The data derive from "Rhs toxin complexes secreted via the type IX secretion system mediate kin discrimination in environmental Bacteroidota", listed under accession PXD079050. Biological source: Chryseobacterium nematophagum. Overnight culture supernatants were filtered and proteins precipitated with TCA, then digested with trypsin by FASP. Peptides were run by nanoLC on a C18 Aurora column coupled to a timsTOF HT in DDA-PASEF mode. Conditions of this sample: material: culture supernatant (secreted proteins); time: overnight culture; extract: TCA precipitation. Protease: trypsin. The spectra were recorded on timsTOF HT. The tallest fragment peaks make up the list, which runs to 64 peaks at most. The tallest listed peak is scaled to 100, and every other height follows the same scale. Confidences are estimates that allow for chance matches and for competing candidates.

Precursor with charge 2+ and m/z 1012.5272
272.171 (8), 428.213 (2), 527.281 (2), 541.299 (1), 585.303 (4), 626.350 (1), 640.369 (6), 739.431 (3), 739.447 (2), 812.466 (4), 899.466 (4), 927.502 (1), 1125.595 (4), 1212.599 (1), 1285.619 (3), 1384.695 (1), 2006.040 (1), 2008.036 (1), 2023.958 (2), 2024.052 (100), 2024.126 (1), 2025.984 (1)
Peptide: AVGAEVIVC[+57.0215]PTDVKPTDPR, 99%
Calculated monoisotopic mass: 2023.0408 Da | Precursor error: -0.5 ppm | Share of listed intensity explained: 94% | From protein: Pyridoxal-phosphate dependent enzyme (D1631_07835, A0A3M7TI18) | Neutral mass: 2023.040 Da
Interpreted peaks:
m/z 272.17: y2
m/z 428.21: b5
m/z 527.28: b6
m/z 541.30: int. PTDVK
m/z 585.30: y5
m/z 640.37: b7
m/z 739.43: b8
m/z 812.47: y7
m/z 899.47: b9
m/z 927.50: y8
m/z 1125.60: y10
m/z 1212.60: b12
m/z 1285.62: y11
m/z 1384.70: y12
m/z 2024.05: parent